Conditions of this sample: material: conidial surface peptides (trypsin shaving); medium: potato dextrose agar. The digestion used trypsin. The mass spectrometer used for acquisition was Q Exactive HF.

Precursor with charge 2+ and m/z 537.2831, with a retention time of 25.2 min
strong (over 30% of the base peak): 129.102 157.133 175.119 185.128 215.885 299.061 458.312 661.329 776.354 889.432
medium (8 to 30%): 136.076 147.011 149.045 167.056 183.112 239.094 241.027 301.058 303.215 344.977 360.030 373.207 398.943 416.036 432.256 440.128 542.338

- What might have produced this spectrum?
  {"IAIDGGDEKR": 0.99}

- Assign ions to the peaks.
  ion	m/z
a2+	157.133
y1+	175.119
b2+	185.128
y2+	303.215
y3+	432.256
y6+	661.329
y7+	776.354
y8+	889.432